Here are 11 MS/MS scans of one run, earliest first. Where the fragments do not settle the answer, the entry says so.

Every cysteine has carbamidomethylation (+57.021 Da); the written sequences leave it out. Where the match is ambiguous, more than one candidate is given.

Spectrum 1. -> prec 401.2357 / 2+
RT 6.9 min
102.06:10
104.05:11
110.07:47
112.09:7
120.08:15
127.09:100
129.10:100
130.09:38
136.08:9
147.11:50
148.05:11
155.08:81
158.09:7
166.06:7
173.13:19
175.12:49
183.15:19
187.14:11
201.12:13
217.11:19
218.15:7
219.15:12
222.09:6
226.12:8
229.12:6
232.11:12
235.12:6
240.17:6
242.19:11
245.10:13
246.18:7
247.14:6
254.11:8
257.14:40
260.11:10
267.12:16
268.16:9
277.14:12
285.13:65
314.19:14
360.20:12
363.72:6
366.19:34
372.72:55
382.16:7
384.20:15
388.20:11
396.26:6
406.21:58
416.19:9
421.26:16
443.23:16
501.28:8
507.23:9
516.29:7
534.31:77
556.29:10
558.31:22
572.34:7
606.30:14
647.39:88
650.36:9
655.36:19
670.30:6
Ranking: {"GPLKCVK": "near certain"}
Assignments: a2 = 127.09; y1-H2O = 129.10; y1-NH3 = 130.09; y1 = 147.11; b2 = 155.08; internal CV-CO = 232.11; a3 = 240.17; internal LK = 242.19; y2 = 246.18; internal CV = 260.11; b3 = 268.16; y6^2+ = 372.72; y3-H2O = 388.20; b4 = 396.26; y3 = 406.21; internal LKCV = 501.28; y4-H2O = 516.29; y4 = 534.31; b5 = 556.29; y5 = 647.39; b6 = 655.36

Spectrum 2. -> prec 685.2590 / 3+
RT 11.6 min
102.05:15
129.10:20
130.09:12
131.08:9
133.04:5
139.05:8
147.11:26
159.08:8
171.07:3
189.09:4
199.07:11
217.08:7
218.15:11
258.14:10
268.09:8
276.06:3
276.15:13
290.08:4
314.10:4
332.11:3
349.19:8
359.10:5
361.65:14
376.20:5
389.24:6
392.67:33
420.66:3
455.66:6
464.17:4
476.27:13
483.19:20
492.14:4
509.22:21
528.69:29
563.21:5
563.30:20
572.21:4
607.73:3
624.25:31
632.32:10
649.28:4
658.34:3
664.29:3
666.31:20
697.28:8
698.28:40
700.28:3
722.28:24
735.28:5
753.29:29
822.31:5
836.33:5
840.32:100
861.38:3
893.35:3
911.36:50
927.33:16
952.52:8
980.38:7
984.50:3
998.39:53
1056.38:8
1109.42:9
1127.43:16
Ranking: unassigned

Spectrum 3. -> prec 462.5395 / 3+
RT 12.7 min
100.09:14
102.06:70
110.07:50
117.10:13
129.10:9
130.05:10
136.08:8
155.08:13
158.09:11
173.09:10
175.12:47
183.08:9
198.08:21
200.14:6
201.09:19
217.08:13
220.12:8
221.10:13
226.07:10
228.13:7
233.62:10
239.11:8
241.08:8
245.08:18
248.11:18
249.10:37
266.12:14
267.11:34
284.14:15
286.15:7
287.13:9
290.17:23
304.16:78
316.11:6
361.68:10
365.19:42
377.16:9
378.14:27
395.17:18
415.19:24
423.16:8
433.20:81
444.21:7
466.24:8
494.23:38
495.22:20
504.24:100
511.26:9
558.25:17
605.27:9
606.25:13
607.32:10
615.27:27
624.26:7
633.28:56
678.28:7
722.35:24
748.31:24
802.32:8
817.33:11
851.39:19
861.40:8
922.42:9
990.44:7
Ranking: unassigned

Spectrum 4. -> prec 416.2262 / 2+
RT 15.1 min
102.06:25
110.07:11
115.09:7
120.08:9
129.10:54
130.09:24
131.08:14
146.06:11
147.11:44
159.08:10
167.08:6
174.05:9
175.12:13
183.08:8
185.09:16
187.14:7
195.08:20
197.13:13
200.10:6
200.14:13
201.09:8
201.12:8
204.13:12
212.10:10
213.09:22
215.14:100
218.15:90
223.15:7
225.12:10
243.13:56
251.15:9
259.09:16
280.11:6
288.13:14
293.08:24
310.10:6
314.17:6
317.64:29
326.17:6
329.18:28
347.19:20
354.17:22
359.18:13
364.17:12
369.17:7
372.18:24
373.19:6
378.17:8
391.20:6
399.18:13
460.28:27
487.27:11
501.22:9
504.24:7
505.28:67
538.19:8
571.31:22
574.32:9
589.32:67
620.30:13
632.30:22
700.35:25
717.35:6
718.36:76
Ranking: {"LEELEAK": "very likely", "LEEIEAK": "long shot"}
I/L variants: identical fragment masses.
Assignments under the best match: immonium E = 102.06; y1-H2O = 129.10; y1-NH3 = 130.09; y1 = 147.11; internal EA-H2O = 183.08; y2-H2O = 200.14; internal EA = 201.09; y2-NH3 = 201.12; a2 = 215.14; y2 = 218.15; b2-H2O = 225.12; b2 = 243.13; internal EE = 259.09; internal LEA = 314.17; y3-H2O = 329.18; y3 = 347.19; b3-H2O = 354.17; b3 = 372.18; y4 = 460.28; internal EELE = 501.22; y5-H2O = 571.31; y5 = 589.32; y6-H2O = 700.35; y6 = 718.36

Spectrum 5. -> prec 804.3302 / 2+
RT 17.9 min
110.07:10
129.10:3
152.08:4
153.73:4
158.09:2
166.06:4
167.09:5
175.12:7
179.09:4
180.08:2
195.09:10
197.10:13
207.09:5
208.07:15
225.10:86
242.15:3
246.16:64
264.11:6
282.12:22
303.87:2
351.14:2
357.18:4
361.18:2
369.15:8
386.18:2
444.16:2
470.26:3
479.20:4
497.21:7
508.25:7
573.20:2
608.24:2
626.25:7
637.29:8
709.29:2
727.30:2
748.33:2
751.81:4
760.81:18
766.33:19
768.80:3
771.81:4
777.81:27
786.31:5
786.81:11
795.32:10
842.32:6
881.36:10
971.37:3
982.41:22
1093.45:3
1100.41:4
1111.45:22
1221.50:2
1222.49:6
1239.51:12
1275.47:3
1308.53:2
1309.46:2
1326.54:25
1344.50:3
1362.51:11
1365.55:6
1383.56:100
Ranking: unassigned

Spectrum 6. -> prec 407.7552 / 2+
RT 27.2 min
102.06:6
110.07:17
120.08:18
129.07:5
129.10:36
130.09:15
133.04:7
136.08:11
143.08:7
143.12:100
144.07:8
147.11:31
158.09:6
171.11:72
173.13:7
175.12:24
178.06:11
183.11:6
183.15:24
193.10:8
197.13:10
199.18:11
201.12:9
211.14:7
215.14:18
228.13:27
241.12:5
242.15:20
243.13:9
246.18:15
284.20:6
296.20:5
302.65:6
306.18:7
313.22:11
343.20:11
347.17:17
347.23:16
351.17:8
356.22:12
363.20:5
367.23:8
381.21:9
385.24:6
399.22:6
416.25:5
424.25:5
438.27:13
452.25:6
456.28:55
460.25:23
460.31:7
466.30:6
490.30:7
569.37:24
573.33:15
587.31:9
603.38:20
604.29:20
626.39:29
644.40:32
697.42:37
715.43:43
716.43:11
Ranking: {"VGAIVEVK": "long shot", "VAGIVEVK": "long shot", "VAVGEIVK": "long shot"}
Assignments under the best match: immonium E = 102.06; a2 = 129.10; y1-NH3 = 130.09; y1 = 147.11; b3 = 228.13; internal GAI = 242.15; y2 = 246.18; internal AIV = 284.20; y4-H2O = 456.28; y5-H2O = 569.37; y7-H2O = 697.42; y7 = 715.43

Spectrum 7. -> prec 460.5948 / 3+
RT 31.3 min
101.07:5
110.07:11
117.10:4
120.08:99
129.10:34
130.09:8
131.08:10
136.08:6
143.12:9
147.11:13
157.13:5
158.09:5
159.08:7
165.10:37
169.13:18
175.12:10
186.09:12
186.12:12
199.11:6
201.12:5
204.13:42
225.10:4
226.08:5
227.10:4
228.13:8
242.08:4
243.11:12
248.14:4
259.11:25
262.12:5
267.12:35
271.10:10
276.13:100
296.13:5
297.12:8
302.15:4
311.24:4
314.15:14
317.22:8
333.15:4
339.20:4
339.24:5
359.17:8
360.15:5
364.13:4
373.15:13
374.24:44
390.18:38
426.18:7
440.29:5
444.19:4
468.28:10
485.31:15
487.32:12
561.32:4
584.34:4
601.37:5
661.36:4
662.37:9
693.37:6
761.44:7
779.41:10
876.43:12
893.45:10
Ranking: no peptide assigned

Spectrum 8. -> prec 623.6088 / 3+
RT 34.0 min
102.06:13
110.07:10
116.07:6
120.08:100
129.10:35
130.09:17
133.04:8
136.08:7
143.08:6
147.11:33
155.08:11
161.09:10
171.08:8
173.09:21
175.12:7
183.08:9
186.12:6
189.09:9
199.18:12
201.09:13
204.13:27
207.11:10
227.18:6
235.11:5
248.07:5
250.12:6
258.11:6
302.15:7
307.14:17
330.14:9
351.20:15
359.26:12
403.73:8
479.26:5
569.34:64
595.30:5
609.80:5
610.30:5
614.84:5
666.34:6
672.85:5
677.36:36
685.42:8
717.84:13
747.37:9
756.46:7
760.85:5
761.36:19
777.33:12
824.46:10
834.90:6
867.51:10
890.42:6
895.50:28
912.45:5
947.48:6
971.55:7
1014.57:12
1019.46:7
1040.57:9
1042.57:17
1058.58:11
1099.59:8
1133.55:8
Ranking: unidentified

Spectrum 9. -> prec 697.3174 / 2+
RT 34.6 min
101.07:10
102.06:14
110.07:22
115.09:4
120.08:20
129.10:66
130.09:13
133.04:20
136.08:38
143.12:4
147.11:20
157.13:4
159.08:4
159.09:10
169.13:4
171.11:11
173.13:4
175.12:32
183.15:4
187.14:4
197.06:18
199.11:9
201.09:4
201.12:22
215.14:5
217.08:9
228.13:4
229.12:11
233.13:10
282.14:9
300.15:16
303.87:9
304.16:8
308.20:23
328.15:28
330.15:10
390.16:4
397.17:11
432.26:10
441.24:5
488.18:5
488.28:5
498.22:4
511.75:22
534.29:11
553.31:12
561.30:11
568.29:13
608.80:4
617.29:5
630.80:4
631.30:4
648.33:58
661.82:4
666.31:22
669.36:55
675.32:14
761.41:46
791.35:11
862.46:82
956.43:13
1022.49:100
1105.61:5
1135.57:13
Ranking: no peptide assigned

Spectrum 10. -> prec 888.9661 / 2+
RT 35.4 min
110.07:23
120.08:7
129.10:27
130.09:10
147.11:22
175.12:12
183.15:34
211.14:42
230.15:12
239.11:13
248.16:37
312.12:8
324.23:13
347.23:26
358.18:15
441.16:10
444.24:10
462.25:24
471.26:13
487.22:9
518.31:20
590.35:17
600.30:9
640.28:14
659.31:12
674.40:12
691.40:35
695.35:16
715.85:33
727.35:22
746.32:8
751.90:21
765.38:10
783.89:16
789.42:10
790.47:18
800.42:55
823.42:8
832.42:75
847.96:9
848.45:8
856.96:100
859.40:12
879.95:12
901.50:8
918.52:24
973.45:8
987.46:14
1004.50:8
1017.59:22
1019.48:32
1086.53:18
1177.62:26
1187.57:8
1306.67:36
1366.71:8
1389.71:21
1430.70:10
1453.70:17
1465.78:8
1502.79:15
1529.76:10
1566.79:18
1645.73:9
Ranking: {"LPLM(+15.99)ECVQVTKDVTK": "near certain"}
Assignments: y1-H2O = 129.10; y1-NH3 = 130.09; y1 = 147.11; a2 = 183.15; b2 = 211.14; y2-H2O = 230.15; y2 = 248.16; b3 = 324.23; y3 = 347.23; internal PLM(+15.99) = 358.18; y4-H2O = 444.24; y4 = 462.25; b4 = 471.26; internal PLM(+15.99)E = 487.22; y5 = 590.35; b5 = 600.30; y6 = 691.40; y12-CH4SO^2+ = 695.35; b12^2+ = 715.85; y12^2+ = 727.35; internal PLM(+15.99)ECV = 746.32; y13-CH4SO^2+ = 751.90; b13^2+ = 765.38; y13^2+ = 783.89; y7 = 790.47; y14-CH4SO^2+ = 800.42; y14-H2O^2+ = 823.42; y14^2+ = 832.42; p-CH4SO^2+ = 856.96; b7 = 859.40; y8-NH3 = 901.50; y8 = 918.52; b8 = 987.46; y9 = 1017.59; b9 = 1086.53; y10 = 1177.62; b10 = 1187.57; y11 = 1306.67; b12-CH4SO = 1366.71; y12-CH4SO = 1389.71; b12 = 1430.70; y12 = 1453.70; b13-CH4SO = 1465.78; y13-CH4SO = 1502.79; b13 = 1529.76; y13 = 1566.79

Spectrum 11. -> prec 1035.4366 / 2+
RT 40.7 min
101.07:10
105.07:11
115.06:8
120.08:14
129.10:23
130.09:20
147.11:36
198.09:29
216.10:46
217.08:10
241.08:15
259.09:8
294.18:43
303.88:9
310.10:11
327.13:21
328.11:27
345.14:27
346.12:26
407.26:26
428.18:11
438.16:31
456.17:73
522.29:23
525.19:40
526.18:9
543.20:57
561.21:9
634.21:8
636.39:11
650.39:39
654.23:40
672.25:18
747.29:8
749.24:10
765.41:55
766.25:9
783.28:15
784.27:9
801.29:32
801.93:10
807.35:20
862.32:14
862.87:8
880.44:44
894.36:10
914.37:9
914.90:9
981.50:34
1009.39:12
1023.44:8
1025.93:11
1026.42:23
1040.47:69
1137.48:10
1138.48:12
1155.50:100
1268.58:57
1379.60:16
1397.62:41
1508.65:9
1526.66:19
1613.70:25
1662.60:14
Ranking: no confident match

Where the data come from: Biological source: Homo sapiens. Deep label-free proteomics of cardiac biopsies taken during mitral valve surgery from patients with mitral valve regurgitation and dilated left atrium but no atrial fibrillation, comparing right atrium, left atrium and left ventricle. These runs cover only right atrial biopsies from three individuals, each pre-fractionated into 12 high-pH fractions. The sample: material: right atrium biopsy; clinical group: mitral valve regurgitation; fraction: 4. Digested with trypsin. MS instrument: Q Exactive | fragmentation: HCD.